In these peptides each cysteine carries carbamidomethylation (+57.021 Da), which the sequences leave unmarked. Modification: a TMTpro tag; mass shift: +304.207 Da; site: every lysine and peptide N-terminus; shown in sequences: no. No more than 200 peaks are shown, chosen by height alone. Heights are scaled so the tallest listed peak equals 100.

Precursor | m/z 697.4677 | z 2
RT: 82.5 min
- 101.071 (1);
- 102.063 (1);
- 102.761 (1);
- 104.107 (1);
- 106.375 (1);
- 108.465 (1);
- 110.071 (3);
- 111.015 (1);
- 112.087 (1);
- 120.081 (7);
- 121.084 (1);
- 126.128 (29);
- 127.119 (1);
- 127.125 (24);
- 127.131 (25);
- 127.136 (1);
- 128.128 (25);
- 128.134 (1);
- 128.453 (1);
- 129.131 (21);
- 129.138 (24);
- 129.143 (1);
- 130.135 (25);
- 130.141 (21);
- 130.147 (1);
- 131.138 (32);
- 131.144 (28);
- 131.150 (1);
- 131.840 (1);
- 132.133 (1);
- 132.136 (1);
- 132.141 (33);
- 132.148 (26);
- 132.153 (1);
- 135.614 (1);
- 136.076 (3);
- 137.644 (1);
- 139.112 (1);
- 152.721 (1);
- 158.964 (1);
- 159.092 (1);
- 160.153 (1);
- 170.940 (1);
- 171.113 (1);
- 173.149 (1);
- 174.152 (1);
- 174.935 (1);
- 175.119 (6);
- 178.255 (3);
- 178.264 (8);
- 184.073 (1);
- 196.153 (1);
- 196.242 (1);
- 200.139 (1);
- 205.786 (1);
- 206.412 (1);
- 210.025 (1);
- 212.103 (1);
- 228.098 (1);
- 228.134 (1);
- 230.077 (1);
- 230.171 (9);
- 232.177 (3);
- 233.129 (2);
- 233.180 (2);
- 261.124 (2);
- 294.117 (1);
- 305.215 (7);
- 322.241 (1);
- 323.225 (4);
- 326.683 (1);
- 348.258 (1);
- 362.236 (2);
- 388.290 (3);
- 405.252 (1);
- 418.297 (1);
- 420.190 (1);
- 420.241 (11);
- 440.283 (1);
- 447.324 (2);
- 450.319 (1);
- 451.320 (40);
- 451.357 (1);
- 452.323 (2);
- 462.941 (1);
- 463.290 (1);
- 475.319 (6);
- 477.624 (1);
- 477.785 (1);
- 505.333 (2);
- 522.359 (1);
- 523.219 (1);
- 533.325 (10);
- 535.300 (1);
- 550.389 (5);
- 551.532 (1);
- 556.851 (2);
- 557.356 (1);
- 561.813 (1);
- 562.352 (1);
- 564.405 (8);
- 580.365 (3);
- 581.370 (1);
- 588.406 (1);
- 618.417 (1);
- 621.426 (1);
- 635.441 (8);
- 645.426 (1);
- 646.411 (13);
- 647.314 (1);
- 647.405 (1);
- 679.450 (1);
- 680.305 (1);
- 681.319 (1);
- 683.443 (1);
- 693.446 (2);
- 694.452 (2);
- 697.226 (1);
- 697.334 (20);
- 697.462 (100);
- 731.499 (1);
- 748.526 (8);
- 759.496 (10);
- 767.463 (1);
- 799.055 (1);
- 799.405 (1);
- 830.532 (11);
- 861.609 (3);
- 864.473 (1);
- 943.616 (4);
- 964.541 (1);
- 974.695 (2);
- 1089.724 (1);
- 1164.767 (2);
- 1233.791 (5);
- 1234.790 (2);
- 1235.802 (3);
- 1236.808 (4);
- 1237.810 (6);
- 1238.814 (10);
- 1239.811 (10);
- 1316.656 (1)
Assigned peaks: 451.320 [y1+]; 132.141 [reporter]; 131.138 [reporter]; 126.128 [reporter]; 131.144 [reporter]; 132.148 [reporter]; 130.135 [reporter]; 127.131 [reporter]; 128.128 [reporter]; 129.138 [reporter]; 127.125 [reporter]; 130.141 [reporter]; 129.131 [reporter]; 646.411 [b3+]; 420.241 [b1+]; 830.532 [b5+]; 759.496 [b4+]; 533.325 [b2+]; 564.405 [y2+]; 748.526 [y4+]; 635.441 [y3+]; 305.215 [intact tag]; 943.616 [b6+]; 861.609 [y5+]; 452.323 [y1+ isotope]; 974.695 [y6+]; 505.333 [a2+]; 128.134 [reporter]; 132.153 [reporter]; 130.147 [reporter]; 132.136 [reporter]; 731.499 [y4-NH3+]; 127.119 [reporter]; 618.417 [a3+]; 129.143 [reporter]; 131.150 [reporter]; 132.133 [reporter]; 127.136 [reporter]
Potential peptides:
  DIILALK	very high
Monoisotopic mass: 1392.9201 Da; Precursor mass error: +0.5 ppm; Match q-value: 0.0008; Source protein: Enoyl-CoA delta isomerase 2 (Eci2, Q9WUR2); Species: Mus musculus; Observed mass: 1392.921 Da; Stretches of unproven order: none

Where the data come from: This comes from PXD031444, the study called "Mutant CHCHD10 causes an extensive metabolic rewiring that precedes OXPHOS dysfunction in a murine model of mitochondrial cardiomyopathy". Species sampled: Mus musculus. Heart tissue was minced, homogenized and lysed in 9 M urea, 50 mM Tris pH 8 with phosphatase and protease inhibitors. LC-MS/MS was run on an Orbitrap Fusion Lumos. Conditions of this sample: material: heart. Digestion: trypsin. Which instrument and fragmentation? Orbitrap Fusion Lumos and HCD.